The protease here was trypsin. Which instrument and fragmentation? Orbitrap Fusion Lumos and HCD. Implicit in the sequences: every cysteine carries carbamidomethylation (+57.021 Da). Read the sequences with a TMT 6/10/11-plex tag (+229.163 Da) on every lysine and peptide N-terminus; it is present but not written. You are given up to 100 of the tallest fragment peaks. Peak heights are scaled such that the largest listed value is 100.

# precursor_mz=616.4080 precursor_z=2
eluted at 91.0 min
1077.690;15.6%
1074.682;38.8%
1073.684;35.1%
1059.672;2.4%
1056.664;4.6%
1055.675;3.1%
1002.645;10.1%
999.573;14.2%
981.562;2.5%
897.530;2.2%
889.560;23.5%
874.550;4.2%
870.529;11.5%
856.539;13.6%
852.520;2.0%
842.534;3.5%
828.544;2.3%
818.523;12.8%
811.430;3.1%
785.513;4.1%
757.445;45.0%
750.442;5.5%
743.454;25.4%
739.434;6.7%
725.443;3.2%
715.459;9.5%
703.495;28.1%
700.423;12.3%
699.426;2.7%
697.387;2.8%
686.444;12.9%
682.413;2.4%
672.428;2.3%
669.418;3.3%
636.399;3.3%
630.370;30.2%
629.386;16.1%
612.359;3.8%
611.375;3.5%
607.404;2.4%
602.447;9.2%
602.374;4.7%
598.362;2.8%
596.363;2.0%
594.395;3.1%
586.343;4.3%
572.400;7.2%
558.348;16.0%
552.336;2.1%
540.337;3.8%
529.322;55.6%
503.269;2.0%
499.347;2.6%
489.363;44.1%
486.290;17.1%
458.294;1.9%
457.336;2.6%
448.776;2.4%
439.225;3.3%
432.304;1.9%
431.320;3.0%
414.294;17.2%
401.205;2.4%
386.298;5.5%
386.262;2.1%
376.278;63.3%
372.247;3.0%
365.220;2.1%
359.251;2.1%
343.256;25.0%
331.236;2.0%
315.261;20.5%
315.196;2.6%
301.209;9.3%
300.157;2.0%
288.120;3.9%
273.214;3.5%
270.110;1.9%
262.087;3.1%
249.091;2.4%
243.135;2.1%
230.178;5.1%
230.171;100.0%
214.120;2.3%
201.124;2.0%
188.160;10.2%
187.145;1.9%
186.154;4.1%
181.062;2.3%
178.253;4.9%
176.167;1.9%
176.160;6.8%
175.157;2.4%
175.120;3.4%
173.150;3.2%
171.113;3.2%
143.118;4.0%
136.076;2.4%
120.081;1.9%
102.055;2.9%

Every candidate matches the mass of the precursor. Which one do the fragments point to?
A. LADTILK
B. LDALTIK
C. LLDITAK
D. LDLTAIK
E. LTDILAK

LADTILK, listed as A. Series b and y, matched ions: 12 for A, 8 for B, 5 for C, 6 for D and 5 for E.

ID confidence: 0.99
Assignments:
230.171: whole tag
376.278: y1
529.322: b3
489.363: y2
630.370: b4
703.495: y4
743.454: b5
343.256: b1
889.560: y6
315.261: a1
414.294: b2
856.539: b6
818.523: y5
715.459: a5
602.447: y3
386.298: a2
602.374: a4
288.120: int(ADT)
612.359: b4-H2O
725.443: b5-H2O
401.205: int(ADTI)
607.404: p-H2O^2
828.544: a6
359.251: y1-NH3
270.110: int(ADT-H2O)